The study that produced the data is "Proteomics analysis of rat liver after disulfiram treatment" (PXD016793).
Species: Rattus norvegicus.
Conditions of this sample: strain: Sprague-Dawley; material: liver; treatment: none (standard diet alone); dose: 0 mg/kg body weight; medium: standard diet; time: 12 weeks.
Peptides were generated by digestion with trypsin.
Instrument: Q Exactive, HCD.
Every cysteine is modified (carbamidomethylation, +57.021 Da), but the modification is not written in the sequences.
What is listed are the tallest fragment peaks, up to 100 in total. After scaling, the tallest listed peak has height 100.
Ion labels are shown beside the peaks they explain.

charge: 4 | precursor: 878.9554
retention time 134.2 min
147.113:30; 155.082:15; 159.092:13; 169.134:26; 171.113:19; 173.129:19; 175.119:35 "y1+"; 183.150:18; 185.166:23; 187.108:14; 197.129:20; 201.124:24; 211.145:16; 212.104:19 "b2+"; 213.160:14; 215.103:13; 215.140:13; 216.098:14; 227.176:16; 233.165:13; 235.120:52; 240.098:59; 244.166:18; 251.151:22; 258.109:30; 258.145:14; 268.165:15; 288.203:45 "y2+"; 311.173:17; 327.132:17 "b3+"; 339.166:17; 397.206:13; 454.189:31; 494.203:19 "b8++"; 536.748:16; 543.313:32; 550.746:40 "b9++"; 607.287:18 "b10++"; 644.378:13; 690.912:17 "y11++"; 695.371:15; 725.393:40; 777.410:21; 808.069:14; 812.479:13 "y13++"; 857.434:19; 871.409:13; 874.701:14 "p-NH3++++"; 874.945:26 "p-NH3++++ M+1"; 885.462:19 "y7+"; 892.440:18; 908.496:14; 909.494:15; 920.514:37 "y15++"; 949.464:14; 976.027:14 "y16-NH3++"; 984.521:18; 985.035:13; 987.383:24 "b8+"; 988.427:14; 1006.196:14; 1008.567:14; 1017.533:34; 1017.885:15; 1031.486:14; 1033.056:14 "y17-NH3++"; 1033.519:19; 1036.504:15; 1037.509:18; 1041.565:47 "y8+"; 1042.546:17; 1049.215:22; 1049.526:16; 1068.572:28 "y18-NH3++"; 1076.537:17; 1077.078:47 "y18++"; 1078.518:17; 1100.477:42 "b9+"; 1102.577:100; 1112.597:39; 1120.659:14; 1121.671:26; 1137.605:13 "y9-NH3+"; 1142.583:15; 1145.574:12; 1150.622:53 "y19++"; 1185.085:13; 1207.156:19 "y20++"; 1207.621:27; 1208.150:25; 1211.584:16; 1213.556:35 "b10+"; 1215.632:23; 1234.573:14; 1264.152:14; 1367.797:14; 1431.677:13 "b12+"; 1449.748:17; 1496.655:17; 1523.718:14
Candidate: PNDHTVCYLLFANQSEKDILLRPELEELR
How sure: 99%
Other candidates: none
PTMs: only the fixed ones | Monoisotopic mass: 3511.7770 Da | Error: +4.4 ppm | Matched intensity: 30% | Bonds covered: 14 of 28 | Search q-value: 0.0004 | From protein: NADH-cytochrome b5 reductase 3 (Cyb5r3, P20070) | Organism: Rattus norvegicus | Observed mass: 3511.792 Da | Cleavage: one end was not made by the enzyme | Stretches of unproven order: P1-N2, H4-Y8, N13-Q14, S15-E16, K17-D18, P23-E27